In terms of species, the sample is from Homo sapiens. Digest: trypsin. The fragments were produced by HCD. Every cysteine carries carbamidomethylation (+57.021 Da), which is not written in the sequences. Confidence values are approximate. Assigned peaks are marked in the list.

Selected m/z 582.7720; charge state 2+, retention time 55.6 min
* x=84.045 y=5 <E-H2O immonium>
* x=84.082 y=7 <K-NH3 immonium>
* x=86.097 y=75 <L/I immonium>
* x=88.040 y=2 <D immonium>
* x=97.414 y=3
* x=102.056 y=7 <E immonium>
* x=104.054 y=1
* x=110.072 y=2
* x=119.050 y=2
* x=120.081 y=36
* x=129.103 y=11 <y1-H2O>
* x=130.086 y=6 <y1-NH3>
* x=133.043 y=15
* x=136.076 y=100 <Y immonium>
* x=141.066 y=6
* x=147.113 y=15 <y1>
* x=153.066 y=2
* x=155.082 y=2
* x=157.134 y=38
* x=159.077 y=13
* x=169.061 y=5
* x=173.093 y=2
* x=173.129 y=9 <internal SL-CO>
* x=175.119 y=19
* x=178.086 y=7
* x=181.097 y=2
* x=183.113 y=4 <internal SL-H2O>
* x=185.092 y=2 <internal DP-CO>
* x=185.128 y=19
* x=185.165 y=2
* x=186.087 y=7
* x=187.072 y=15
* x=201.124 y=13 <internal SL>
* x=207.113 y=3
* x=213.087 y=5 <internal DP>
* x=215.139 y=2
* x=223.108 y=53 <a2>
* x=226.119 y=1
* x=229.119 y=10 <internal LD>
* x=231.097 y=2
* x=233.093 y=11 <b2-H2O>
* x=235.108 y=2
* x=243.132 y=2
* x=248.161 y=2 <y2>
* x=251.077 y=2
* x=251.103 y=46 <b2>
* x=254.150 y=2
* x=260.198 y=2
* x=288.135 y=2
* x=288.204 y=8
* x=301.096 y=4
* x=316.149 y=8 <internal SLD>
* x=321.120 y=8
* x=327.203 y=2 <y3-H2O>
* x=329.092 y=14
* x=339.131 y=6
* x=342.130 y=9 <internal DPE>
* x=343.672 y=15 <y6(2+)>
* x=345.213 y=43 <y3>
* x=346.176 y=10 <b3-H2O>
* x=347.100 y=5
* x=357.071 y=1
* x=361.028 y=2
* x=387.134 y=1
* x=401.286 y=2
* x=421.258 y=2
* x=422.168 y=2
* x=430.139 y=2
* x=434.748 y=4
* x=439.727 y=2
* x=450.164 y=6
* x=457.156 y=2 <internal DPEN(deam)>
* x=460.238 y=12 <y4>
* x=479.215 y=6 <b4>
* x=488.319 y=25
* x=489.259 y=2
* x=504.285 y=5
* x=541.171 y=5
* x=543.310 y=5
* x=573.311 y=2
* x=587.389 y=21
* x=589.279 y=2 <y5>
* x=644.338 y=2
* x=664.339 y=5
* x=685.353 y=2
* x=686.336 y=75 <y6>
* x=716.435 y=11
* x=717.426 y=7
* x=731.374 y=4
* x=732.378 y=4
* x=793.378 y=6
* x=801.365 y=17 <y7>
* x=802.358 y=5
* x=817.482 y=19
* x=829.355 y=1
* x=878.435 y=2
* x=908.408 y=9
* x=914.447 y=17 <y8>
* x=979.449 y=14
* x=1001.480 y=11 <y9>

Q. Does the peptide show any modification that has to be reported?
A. Yes, the peptide is modified: deamidation on N7.

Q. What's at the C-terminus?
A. K, lysine.

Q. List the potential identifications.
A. YSLDPEN(deam)PTK (confidence 0.99)